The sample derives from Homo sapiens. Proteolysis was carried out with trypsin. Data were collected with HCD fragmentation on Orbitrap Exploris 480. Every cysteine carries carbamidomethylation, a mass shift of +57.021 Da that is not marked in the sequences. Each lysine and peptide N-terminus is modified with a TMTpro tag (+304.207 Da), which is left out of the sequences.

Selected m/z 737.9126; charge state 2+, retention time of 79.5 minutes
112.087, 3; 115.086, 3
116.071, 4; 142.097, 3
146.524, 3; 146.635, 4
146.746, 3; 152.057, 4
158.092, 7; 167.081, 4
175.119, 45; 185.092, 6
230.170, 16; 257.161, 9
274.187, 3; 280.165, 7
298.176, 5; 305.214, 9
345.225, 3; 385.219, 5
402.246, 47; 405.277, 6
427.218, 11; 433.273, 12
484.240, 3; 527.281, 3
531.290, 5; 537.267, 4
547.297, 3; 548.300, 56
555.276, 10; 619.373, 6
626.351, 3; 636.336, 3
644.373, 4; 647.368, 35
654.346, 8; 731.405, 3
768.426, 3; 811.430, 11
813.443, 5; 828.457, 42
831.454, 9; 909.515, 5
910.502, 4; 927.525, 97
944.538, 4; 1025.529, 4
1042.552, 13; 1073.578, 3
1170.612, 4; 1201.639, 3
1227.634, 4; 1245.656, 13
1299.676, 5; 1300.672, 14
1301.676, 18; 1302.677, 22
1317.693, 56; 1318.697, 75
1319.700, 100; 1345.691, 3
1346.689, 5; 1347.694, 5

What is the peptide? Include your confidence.
1) QDVPSLEGAVR (prob. 0.99)

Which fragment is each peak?
- y1, 175.119
- y2, 274.187
- y3, 345.225
- y4, 402.246
- y5, 531.290
- y6, 644.373
- y7, 731.405
- y8, 828.457
- y9, 927.525
- y10, 1042.552
- b1, 433.273
- b2, 548.300
- b3, 647.368
- b5, 831.454
- b6, 944.538
- b7, 1073.578
- b9, 1201.639
- y1-NH3, 158.092
- y2-NH3, 257.161
- y4-NH3, 385.219
- y8-NH3, 811.430
- y9-H2O, 909.515
- y9-NH3, 910.502
- y10-NH3, 1025.529
- b5-H2O, 813.443
- a1, 405.277
- a3, 619.373
- internal-PS-H2O, 167.081
- internal-PS, 185.092
- internal-PSL-H2O, 280.165
- internal-PSL, 298.176
- internal-PSLE, 427.218
- internal-PSLEG, 484.240
- internal-PSLEGA, 555.276
- R-NH3 immonium, 112.087
- cleaved tag, 305.214

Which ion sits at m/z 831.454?
Ion: b5. m/z: 831.454. Corresponds to the first 5 residues (QDVPS), charge 1+.

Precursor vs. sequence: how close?
Computed m/z 737.9129, giving -0.4 ppm error.